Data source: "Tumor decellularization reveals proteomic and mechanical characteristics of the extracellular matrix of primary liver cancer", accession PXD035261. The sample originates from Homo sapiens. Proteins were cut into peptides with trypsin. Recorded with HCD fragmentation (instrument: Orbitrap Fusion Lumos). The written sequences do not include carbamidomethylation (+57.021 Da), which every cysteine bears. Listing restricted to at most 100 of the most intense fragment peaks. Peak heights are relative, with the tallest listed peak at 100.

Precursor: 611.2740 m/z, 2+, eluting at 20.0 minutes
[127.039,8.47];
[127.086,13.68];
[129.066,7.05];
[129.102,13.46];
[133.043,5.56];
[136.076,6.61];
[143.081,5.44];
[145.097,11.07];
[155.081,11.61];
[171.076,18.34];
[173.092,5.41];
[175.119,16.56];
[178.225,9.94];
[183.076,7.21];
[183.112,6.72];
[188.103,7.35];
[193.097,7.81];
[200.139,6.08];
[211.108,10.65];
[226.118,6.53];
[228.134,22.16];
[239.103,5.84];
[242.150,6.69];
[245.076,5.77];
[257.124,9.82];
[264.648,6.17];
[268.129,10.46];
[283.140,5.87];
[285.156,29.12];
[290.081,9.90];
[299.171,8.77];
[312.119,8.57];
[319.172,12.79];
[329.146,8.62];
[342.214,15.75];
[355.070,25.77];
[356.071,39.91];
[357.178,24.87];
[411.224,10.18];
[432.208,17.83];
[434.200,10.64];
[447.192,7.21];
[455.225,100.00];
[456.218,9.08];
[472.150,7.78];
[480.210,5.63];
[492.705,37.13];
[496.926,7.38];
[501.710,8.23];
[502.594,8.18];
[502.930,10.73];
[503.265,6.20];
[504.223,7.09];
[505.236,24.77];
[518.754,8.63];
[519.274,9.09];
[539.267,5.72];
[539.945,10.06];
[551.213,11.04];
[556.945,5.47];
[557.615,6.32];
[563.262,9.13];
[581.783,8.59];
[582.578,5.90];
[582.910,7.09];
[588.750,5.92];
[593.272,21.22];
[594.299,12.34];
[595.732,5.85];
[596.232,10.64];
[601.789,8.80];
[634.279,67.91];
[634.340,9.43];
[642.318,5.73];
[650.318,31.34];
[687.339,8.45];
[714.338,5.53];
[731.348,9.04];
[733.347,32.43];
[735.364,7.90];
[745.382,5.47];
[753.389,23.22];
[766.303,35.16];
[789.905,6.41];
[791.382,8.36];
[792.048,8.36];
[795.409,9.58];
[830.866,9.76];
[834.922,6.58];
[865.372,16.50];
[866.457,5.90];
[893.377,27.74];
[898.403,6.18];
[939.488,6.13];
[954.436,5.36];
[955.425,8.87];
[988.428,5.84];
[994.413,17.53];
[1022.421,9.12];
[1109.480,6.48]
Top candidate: LNEVSQKCED [75%]
Precursor neutral mass: 1220.533 Da
Explained peaks:
* 766.30 = y6
* 357.18 = b3
* 228.13 = b2
* 994.41 = y8
* 865.37 = y7
* 551.21 = y4
* 211.11 = b2-NH3
* 200.14 = a2
* 245.08 = y2-H2O
* 133.04 = imm. C(cam)